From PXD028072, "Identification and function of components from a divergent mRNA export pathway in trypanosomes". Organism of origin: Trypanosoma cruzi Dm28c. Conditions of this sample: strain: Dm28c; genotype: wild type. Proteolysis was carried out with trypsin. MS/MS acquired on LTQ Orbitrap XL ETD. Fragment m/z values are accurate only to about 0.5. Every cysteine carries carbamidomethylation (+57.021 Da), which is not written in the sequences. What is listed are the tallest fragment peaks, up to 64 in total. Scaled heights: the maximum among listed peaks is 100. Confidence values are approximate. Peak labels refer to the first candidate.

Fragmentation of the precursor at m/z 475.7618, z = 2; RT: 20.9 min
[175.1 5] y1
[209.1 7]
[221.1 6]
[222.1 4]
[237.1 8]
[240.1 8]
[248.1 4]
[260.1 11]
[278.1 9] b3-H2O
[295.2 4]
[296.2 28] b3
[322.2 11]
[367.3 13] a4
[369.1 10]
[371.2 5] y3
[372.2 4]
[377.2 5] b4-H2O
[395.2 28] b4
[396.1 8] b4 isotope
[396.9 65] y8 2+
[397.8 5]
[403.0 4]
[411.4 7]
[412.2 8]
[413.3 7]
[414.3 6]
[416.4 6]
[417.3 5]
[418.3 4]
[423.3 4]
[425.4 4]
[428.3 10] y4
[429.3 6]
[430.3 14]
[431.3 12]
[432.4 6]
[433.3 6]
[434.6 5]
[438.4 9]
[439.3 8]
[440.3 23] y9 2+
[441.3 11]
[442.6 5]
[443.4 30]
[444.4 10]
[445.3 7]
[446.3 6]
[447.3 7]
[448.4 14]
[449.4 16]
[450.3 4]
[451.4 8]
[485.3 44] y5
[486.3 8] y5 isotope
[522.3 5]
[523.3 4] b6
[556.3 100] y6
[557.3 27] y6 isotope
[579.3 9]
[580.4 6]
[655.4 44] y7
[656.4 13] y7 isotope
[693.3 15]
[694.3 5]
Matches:
1. ASHVAGGPVR | 99%
Modifications: none; Precursor error: -0.3 ppm; Share of listed intensity explained: 55%; Cleavages seen: 8 of 9; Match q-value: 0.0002; Protein: T-complex protein 1 subunit delta (TCDM_09015, V5AR01); Protein positions: 219-228; Organism: Trypanosoma cruzi